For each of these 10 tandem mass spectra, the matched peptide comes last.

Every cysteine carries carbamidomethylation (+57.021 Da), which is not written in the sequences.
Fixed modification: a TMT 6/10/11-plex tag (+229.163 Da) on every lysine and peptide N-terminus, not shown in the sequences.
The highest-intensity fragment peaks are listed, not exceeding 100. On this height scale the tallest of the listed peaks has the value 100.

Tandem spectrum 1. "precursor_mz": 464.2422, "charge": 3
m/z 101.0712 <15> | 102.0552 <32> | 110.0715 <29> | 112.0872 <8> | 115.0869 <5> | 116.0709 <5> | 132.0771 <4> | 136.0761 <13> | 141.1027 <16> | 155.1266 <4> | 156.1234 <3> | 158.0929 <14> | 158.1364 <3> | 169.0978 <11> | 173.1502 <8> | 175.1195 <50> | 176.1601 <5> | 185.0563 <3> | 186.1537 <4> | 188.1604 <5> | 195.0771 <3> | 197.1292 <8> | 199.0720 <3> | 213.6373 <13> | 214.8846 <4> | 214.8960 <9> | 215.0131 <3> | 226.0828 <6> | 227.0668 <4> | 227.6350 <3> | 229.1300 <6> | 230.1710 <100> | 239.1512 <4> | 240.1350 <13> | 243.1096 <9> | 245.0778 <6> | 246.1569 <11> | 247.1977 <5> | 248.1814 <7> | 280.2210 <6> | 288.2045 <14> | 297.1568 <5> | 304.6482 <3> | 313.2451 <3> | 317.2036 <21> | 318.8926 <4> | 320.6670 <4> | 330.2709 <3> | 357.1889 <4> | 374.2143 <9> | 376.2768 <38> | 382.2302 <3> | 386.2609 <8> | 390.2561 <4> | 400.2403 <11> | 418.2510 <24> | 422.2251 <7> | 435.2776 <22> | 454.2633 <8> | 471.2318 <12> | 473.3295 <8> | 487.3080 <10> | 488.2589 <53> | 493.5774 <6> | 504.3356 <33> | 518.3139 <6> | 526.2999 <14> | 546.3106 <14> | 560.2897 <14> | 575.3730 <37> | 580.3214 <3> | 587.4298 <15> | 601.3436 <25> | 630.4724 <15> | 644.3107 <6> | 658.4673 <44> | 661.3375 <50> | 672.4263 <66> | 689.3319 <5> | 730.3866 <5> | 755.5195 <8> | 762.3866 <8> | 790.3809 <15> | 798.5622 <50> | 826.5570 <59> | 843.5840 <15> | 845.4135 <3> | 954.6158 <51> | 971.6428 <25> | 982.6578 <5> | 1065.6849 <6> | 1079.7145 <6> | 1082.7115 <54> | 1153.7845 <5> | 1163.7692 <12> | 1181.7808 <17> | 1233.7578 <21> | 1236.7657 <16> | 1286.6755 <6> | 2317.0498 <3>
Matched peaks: y1 = 175.12 | y2 = 246.16 | y3 = 374.21 | y4 = 488.26 | y5 = 601.34 | y6 = 730.39 | y7 = 845.41 | b1 = 317.20 | b2 = 418.25 | b3 = 546.31 | b4 = 661.34 | b5 = 790.38 | y1-NH3 = 158.09 | y2-NH3 = 229.13 | y3-NH3 = 357.19 | y4-NH3 = 471.23 | b2-H2O = 400.24 | b4-NH3 = 644.31 | a2 = 390.26 | a3 = 518.31 | a5 = 762.39 | immonium Q = 101.07 | immonium E = 102.06 | immonium R-NH3 = 112.09 | whole tag = 230.17
First choice: STQDEINQAR 99%
Theoretical neutral mass: 1389.7051 Da
Precursor error: -0.2 ppm
Share of listed intensity explained: 34%
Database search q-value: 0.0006
Species: Homo sapiens
Measured neutral mass: 1389.705 Da
Order taken from the database: none

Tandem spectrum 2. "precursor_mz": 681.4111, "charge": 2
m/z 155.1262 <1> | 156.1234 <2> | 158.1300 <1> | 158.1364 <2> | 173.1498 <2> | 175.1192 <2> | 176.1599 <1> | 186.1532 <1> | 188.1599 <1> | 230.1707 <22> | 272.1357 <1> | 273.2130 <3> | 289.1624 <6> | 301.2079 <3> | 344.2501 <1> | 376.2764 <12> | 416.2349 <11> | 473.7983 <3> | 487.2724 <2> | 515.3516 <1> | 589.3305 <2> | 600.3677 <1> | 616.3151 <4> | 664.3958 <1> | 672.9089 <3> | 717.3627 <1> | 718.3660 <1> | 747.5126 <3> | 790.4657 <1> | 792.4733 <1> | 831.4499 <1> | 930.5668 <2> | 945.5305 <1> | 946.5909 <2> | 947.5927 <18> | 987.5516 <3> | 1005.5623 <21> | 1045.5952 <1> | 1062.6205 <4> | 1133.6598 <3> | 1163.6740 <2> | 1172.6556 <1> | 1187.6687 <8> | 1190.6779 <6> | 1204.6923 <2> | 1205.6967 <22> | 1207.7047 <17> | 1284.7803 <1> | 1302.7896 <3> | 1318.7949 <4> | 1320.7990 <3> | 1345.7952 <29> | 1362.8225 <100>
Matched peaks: y1 = 376.28 | y6 = 946.59 | y6^2 = 473.80 | b1 = 301.21 | b2 = 416.23 | b3 = 487.27 | b4 = 616.32 | b5 = 717.36 | y2-NH3 = 515.35 | a1 = 273.21 | whole tag = 230.17
First choice: ADAETLRK 90%
Theoretical neutral mass: 1360.8080 Da
Precursor error: -0.3 ppm
Share of listed intensity explained: 18%
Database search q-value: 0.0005
Species: Homo sapiens
Measured neutral mass: 1360.808 Da
Order taken from the database: L6-R7

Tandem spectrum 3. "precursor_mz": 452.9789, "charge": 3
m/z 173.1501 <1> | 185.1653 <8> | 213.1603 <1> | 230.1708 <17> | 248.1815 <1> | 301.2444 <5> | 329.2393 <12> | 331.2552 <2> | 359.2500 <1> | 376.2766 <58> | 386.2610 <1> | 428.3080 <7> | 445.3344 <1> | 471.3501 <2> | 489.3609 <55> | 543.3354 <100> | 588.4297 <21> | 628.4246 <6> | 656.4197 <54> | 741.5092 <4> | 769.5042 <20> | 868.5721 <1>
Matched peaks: y1 = 376.28 | y2 = 489.36 | y3 = 588.43 | b1 = 329.24 | b2 = 428.31 | b3 = 543.34 | b4 = 656.42 | b5 = 769.50 | b6 = 868.57 | y1-NH3 = 359.25 | y2-H2O = 471.35 | a1 = 301.24 | a4 = 628.42 | a5 = 741.51 | internal LV-CO = 185.17 | internal LV = 213.16 | whole tag = 230.17
First choice: VVDLLVIK 99%
Theoretical neutral mass: 1355.9158 Da
Precursor error: -0.7 ppm
Share of listed intensity explained: 98%
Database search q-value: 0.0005
Species: Homo sapiens
Measured neutral mass: 1355.915 Da
Order taken from the database: none

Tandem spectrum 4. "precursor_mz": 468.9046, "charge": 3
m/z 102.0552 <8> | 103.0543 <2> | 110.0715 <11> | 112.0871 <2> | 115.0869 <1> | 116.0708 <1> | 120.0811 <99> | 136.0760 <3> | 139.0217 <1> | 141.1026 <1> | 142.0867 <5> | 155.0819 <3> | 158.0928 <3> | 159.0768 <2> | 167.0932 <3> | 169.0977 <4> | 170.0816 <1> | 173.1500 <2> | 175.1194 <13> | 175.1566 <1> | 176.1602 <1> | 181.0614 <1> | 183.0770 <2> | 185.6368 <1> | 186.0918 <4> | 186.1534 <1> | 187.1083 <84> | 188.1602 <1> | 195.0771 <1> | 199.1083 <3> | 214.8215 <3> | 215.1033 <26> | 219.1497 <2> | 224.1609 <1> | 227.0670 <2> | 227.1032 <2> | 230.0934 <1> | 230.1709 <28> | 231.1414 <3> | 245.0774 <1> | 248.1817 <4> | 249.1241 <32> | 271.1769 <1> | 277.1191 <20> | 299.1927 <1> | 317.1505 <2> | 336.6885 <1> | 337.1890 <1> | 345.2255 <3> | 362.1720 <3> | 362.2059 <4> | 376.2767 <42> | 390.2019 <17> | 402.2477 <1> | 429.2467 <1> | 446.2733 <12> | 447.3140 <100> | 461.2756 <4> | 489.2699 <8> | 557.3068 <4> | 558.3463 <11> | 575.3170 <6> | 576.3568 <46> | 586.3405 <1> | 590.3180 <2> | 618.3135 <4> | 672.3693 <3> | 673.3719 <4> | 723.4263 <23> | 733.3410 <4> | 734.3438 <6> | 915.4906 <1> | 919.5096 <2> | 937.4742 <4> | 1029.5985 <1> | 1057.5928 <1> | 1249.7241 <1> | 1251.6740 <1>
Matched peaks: y1 = 175.12 | y3 = 345.23 | y4 = 446.27 | y5 = 575.32 | y6 = 672.37 | y6^2 = 336.69 | b1 = 390.20 | b2 = 489.27 | b3 = 618.31 | b4 = 733.34 | y1-NH3 = 158.09 | y2-NH3 = 271.18 | y4-NH3 = 429.25 | y5-H2O = 557.31 | a1 = 362.21 | a2 = 461.28 | a3 = 590.32 | immonium E = 102.06 | immonium R-NH3 = 112.09 | whole tag = 230.17
First choice: CVEDPETGLR 90%
Theoretical neutral mass: 1403.6918 Da
Precursor error: +0.1 ppm
Share of listed intensity explained: 18%
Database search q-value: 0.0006
Species: Homo sapiens
Measured neutral mass: 1403.692 Da
Order taken from the database: G8-L9

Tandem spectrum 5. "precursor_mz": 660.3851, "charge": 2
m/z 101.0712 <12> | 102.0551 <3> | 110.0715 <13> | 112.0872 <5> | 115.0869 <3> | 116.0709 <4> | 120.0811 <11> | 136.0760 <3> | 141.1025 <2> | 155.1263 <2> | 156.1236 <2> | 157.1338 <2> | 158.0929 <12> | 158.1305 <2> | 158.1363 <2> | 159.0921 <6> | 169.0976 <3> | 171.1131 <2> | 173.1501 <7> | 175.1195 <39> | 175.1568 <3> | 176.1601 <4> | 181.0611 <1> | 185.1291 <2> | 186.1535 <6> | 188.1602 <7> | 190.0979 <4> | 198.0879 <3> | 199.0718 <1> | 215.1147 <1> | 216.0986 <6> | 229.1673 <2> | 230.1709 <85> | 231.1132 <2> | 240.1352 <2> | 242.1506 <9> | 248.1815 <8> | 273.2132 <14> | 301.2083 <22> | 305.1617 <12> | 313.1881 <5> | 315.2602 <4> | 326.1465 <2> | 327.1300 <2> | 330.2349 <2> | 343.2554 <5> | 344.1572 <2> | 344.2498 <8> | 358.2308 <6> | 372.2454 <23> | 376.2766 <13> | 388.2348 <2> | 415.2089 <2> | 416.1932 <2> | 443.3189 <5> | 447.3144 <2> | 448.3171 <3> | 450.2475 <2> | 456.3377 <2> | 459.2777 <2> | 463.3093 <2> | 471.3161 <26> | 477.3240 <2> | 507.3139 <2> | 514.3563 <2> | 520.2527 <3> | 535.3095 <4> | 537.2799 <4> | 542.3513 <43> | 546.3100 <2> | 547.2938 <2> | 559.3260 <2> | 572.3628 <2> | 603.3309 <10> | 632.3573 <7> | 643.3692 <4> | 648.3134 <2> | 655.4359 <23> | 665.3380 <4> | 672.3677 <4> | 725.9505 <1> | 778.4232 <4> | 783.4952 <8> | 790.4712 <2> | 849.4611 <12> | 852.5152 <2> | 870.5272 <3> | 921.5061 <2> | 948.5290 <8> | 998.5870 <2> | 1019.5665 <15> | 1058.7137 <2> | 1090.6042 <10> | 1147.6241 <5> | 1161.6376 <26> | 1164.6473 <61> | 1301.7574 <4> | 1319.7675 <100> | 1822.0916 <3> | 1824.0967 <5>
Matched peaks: y1 = 175.12 | y3 = 450.25 | y4 = 537.28 | y5 = 665.34 | y6 = 778.42 | y7 = 849.46 | y8 = 948.53 | y9 = 1019.57 | b1 = 301.21 | b2 = 372.25 | b3 = 471.32 | b4 = 542.35 | b5 = 655.44 | b6 = 783.50 | b7 = 870.53 | b8 = 998.59 | y1-NH3 = 158.09 | y2-NH3 = 305.16 | y4-NH3 = 520.25 | y5-NH3 = 648.31 | b7-H2O = 852.52 | a1 = 273.21 | a2 = 344.25 | a3 = 443.32 | a4 = 514.36 | prec = 1319.77 | internal AVA = 242.15 | internal AIQ = 313.19 | internal QSQ-H2O = 326.15 | internal QSQ = 344.16 | immonium Q = 101.07 | immonium R-NH3 = 112.09 | immonium F = 120.08 | whole tag = 230.17
First choice: AAVAIQSQFR 99%
Theoretical neutral mass: 1318.7560 Da
Precursor error: -0.3 ppm
Share of listed intensity explained: 62%
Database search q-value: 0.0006
Species: Homo sapiens
Measured neutral mass: 1318.756 Da
Order taken from the database: none

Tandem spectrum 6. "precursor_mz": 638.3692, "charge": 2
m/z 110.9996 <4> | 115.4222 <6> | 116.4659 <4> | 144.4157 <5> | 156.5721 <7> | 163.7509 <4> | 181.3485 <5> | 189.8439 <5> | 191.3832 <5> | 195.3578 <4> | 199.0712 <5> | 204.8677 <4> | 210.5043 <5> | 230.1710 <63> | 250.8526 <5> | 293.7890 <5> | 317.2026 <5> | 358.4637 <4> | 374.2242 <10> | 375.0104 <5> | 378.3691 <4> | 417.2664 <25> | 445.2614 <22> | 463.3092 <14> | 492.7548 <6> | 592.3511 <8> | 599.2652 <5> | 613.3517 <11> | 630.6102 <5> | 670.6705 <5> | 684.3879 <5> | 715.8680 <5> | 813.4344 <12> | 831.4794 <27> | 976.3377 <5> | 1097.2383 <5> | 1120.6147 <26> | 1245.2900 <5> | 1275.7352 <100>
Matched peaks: y2 = 463.31 | y3 = 592.35 | y6 = 831.48 | b1 = 317.20 | b2 = 374.22 | b3 = 445.26 | b5 = 613.35 | b6 = 684.39 | b7 = 813.43 | a3 = 417.27 | prec = 1275.74 | whole tag = 230.17
First choice: SGAPAAESK 99%
Theoretical neutral mass: 1274.7236 Da
Precursor error: +0.2 ppm
Share of listed intensity explained: 66%
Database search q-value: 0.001
Species: Homo sapiens
Measured neutral mass: 1274.724 Da
Order taken from the database: P4-A5, S8-K9

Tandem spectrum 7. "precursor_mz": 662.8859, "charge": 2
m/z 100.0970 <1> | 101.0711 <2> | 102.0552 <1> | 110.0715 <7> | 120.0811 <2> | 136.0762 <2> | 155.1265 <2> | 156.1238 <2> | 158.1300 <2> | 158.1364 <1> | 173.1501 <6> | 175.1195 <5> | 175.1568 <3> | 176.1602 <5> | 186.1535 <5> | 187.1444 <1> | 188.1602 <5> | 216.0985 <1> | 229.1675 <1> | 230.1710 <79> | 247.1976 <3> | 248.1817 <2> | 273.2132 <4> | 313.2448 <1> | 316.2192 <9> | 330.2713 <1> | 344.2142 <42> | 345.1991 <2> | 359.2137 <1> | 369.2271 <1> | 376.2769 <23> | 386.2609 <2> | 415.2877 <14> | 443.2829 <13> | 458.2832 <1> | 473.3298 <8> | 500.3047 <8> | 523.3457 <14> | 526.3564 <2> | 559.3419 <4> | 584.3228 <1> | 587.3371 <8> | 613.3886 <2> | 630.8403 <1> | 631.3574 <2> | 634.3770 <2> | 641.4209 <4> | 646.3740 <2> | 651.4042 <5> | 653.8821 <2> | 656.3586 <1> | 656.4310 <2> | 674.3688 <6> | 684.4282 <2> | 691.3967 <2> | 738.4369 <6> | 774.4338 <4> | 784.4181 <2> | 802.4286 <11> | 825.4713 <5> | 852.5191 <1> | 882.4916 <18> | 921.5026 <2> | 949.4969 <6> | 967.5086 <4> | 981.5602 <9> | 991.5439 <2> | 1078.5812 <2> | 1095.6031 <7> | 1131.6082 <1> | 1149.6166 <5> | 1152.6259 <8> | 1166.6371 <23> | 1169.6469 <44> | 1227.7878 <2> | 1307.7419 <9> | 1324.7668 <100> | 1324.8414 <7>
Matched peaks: y1 = 376.28 | y2 = 523.35 | y3 = 651.40 | y4 = 738.44 | y5 = 825.47 | y6 = 882.49 | y7 = 981.56 | b1 = 344.21 | b2 = 443.28 | b3 = 500.30 | b4 = 587.34 | b5 = 674.37 | b6 = 802.43 | b7 = 949.50 | y3-NH3 = 634.38 | b5-H2O = 656.36 | b6-H2O = 784.42 | a1 = 316.22 | a2 = 415.29 | a4 = 559.34 | a5 = 646.37 | a6 = 774.43 | a7 = 921.50 | prec-H2O^2 = 653.88 | prec = 1324.77 | immonium Q = 101.07 | immonium F = 120.08 | whole tag = 230.17
First choice: NVGSSQFK 99%
Theoretical neutral mass: 1323.7552 Da
Precursor error: +1.5 ppm
Share of listed intensity explained: 66%
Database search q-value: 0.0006
Species: Homo sapiens
Measured neutral mass: 1323.757 Da
Order taken from the database: none

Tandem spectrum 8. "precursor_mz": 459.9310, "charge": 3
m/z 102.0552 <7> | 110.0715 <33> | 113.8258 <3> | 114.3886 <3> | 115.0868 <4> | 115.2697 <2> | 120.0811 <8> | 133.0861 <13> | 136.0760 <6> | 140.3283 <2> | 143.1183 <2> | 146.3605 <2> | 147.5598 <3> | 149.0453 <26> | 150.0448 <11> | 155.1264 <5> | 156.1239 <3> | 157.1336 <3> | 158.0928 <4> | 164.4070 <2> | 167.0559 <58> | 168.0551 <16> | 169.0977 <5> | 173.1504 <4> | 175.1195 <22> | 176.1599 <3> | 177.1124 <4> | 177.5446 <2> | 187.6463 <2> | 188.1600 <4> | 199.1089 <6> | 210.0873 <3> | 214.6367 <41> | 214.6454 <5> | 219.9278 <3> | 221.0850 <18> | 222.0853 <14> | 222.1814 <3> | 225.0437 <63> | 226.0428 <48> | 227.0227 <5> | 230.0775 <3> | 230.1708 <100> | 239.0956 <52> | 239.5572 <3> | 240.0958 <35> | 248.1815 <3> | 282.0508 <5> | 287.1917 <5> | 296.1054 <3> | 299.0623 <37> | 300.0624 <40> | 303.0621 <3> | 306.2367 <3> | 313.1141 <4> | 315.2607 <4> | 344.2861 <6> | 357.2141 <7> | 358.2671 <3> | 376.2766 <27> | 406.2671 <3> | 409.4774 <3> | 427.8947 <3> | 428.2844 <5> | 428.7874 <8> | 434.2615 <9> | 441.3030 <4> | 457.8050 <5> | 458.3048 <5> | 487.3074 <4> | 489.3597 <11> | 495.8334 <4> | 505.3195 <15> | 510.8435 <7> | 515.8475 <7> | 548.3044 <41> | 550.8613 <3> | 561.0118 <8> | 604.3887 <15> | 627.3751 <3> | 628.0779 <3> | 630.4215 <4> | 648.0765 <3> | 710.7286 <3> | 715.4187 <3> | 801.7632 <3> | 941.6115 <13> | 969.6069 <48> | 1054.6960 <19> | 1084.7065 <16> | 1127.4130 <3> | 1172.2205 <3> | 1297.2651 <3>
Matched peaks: y1 = 376.28 | y2 = 505.32 | y3 = 604.39 | b1 = 287.19 | b2 = 434.26 | b3 = 548.30 | y1-H2O = 358.27 | y2-H2O = 487.31 | y4-H2O = 715.42 | a2 = 406.27 | immonium E = 102.06 | immonium F = 120.08 | whole tag = 230.17
First choice: GFNPEVEK 90%
Theoretical neutral mass: 1376.7706 Da
Precursor error: +0.4 ppm
Share of listed intensity explained: 22%
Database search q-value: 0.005
Species: Homo sapiens
Measured neutral mass: 1376.771 Da
Order taken from the database: P4-E5

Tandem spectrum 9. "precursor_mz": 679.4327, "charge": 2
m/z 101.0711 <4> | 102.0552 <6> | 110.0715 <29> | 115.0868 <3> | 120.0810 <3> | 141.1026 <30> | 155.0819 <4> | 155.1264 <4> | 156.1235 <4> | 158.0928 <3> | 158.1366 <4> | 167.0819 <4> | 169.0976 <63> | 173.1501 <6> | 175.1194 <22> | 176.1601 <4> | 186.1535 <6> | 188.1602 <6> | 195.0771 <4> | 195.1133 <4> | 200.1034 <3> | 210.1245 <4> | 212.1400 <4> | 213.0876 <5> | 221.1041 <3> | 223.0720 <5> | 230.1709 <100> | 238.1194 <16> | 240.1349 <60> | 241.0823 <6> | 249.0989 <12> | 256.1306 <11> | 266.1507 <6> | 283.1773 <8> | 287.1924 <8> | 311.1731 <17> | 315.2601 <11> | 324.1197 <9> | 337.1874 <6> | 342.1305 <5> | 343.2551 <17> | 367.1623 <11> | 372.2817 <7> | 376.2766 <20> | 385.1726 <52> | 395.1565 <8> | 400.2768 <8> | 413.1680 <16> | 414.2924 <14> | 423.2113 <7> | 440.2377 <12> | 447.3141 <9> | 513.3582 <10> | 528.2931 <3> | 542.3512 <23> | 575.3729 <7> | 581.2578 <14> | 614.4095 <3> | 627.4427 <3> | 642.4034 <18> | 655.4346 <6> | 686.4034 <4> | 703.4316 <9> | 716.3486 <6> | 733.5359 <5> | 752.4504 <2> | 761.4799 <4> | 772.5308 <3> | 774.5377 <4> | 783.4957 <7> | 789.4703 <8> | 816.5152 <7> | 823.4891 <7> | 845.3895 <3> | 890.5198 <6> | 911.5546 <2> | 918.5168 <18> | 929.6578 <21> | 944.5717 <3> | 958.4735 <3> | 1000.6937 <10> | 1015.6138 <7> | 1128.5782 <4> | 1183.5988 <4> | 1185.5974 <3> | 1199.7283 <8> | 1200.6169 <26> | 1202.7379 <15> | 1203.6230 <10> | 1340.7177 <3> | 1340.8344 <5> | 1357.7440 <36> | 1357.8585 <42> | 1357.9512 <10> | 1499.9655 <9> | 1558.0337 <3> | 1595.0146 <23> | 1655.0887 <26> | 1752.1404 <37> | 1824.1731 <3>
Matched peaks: y1 = 376.28 | y2 = 447.31 | y3 = 575.37 | y4 = 703.43 | y5 = 816.52 | y6 = 944.57 | y7 = 1015.61 | b1 = 343.26 | b2 = 414.29 | b3 = 542.35 | b4 = 655.43 | b5 = 783.50 | b6 = 911.55 | y4-NH3 = 686.40 | a1 = 315.26 | a4 = 627.44 | prec = 1357.86 | immonium Q = 101.07 | whole tag = 230.17
First choice: LAQIQQAK 90%
Theoretical neutral mass: 1356.8495 Da
Precursor error: +1.0 ppm
Share of listed intensity explained: 25%
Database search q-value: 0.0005
Measured neutral mass: 1356.851 Da
Order taken from the database: none

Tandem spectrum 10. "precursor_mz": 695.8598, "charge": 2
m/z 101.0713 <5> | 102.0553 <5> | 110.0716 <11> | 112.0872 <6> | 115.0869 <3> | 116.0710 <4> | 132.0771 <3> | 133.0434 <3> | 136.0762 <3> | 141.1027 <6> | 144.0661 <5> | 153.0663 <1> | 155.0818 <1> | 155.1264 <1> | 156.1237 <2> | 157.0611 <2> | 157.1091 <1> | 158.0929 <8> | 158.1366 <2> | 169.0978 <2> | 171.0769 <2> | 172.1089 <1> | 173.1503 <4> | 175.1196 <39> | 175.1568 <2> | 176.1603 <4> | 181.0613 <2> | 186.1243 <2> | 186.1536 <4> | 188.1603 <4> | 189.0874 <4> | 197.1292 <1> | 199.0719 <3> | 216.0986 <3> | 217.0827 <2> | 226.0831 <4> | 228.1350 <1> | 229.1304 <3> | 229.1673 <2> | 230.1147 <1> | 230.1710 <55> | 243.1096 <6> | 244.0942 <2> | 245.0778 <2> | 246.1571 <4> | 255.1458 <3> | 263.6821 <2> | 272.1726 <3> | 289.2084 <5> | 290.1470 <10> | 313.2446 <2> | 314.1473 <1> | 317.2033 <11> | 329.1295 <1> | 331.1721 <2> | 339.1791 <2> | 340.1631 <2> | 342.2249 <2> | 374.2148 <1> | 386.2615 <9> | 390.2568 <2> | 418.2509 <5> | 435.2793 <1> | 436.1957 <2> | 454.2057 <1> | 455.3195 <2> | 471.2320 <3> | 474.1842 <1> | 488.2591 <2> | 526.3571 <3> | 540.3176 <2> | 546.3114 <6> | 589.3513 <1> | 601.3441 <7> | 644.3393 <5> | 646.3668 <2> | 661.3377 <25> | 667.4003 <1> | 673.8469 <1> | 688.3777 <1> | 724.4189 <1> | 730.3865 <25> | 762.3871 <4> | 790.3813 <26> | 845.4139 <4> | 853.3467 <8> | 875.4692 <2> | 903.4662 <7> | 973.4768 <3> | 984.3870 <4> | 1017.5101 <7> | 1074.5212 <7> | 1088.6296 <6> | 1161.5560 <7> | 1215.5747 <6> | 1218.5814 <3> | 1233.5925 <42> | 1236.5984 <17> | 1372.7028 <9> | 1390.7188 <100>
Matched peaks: y1 = 175.12 | y2 = 246.16 | y3 = 374.21 | y4 = 488.26 | y5 = 601.34 | y6 = 730.39 | y7 = 845.41 | y8 = 973.48 | y9 = 1074.52 | b1 = 317.20 | b2 = 418.25 | b3 = 546.31 | b4 = 661.34 | b5 = 790.38 | b6 = 903.47 | b7 = 1017.51 | y1-H2O = 157.11 | y1-NH3 = 158.09 | y2-NH3 = 229.13 | y4-NH3 = 471.23 | a1 = 289.21 | a2 = 390.26 | a5 = 762.39 | a6 = 875.47 | prec = 1390.72 | internal NQA = 314.15 | internal TQDE = 474.18 | immonium Q = 101.07 | immonium E = 102.06 | immonium R-NH3 = 112.09 | whole tag = 230.17
First choice: STQDEINQAR 99%
Theoretical neutral mass: 1389.7051 Da
Precursor error: -0.0 ppm
Share of listed intensity explained: 59%
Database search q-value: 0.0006
Species: Homo sapiens
Measured neutral mass: 1389.705 Da
Order taken from the database: none

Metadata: The sample derives from Homo sapiens. Proteins were proteolysed with trypsin. MS instrument: Q Exactive HF-X. The software merged each recognised isotope cluster into one peak at charge 1.